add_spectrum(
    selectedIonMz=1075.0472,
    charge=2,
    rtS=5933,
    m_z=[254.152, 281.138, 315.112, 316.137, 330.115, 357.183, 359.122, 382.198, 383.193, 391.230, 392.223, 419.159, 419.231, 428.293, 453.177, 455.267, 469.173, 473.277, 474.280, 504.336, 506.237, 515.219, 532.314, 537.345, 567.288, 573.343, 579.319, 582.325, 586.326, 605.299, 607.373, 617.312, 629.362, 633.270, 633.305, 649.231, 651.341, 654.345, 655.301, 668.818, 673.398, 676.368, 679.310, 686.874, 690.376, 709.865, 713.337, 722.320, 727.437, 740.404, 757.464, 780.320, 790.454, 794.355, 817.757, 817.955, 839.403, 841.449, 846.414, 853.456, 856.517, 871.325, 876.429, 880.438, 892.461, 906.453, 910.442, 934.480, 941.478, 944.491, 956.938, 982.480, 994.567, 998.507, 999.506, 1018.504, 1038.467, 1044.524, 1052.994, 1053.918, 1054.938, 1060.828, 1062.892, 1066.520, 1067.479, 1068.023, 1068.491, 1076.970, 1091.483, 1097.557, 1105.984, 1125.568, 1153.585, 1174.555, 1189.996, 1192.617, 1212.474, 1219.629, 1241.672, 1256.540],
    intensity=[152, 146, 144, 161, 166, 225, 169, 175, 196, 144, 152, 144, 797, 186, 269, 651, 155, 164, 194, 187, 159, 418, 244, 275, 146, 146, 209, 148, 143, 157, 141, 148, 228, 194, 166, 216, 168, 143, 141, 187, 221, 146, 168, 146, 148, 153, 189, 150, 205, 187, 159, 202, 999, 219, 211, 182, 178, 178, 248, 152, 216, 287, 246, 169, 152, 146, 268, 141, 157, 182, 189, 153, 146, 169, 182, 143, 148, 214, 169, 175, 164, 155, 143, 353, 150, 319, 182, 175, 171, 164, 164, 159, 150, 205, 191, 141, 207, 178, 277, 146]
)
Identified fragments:
537.345  b5
651.341  y5
839.403  y7
910.442  y8
941.478  b9
1018.504  y19^2
1066.520  p-17^2
Peptide candidates:
#1 LPNLVDM(ox)AAQVAAGMAYIER	0.90
PTMs: oxidation on M7
Molecular formula: C93H153N25O29S2
Matched intensity: 8%
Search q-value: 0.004
Taxon: Homo sapiens
Observed mass: 2148.080 Da
Stretches of unproven order: P2-V5, D6-A9, Q10-A12, G14-M15, A16-R20

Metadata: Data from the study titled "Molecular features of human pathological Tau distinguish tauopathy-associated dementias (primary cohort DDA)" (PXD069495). The sample under study is from Homo sapiens. Conditions of this sample: material: cerebral cortex; clinical group: chronic traumatic encephalopathy; extract: sarkosyl-insoluble fraction. Protease: trypsin. Acquisition was done on timsTOF Pro.